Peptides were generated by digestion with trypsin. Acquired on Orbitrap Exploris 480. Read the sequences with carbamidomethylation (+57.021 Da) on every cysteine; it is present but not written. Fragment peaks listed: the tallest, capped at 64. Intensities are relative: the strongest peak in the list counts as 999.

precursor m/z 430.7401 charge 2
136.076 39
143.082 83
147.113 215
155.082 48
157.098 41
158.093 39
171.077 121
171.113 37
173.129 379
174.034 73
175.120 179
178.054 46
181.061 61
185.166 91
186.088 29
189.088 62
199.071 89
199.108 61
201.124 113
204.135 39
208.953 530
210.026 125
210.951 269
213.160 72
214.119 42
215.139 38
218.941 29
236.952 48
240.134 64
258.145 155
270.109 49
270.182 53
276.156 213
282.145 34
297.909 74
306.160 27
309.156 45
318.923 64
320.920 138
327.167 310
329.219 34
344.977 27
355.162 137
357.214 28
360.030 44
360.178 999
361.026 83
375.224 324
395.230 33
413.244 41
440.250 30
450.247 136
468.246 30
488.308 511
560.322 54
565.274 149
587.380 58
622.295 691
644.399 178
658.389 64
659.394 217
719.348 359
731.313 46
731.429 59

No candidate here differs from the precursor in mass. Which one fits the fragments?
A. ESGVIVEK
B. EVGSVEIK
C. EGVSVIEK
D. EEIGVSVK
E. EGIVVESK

A fits best. Match counts for b and y ions: 7 for A, 3 for B, 4 for C, 2 for D and 2 for E.

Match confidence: 0.99
Assigned peaks: y1 at 147.11 | a2 at 189.09 | b2-H2O at 199.07 | y2-H2O at 258.15 | int. GVI at 270.18 | y2 at 276.16 | b4-H2O at 355.16 | y3-H2O at 357.21 | y3 at 375.22 | b5-H2O at 468.25 | y4 at 488.31 | y5 at 587.38 | y6 at 644.40 | y7 at 731.43